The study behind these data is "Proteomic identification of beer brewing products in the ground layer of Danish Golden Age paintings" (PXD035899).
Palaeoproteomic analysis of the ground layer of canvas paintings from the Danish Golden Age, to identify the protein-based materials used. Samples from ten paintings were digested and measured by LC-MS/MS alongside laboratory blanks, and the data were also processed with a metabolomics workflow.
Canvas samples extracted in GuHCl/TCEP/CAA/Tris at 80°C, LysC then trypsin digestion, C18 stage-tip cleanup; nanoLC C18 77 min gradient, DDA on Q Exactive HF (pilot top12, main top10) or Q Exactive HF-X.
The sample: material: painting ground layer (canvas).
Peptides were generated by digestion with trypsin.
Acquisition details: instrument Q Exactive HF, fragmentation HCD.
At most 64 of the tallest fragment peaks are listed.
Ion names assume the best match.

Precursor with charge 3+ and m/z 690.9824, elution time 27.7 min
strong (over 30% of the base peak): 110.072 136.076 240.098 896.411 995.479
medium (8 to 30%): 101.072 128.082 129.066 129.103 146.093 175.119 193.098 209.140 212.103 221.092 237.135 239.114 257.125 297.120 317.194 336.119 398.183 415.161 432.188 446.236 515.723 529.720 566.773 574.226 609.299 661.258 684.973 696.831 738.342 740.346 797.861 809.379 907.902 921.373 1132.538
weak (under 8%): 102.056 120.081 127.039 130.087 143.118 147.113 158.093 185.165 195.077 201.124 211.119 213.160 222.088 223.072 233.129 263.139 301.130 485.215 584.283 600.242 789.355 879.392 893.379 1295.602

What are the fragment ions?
[(175.119, "y1"), (317.194, "y3"), (446.236, "y4"), (609.299, "y5"), (738.342, "y6"), (809.379, "y7"), (896.411, "y8"), (995.479, "y9"), (1132.538, "y10"), (566.773, "y10^2"), (1295.602, "y11"), (696.831, "y12^2"), (740.346, "y13^2"), (797.861, "y14^2"), (879.392, "y15^2"), (907.902, "y16^2"), (257.125, "b2"), (158.093, "y1-NH3"), (239.114, "b2-H2O"), (240.098, "b2-NH3"), (297.120, "b3-NH3"), (574.226, "b5-H2O"), (661.258, "b6-H2O"), (921.373, "b8-H2O"), (529.720, "b9-H2O^2"), (101.072, "a1"), (684.973, "parent-H2O^3"), (193.098, "int GY-CO"), (209.140, "int HV-CO"), (221.092, "int GY"), (237.135, "int HV"), (301.130, "int YH"), (336.119, "int GYD"), (398.183, "int PYH"), (485.215, "int SPYH"), (584.283, "int PYHVS"), (102.056, "immonium E"), (110.072, "immonium H"), (136.076, "immonium Y")]

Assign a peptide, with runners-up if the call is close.
QQGYDSPYHVSAEYQ[Deamidated]AAR (99%)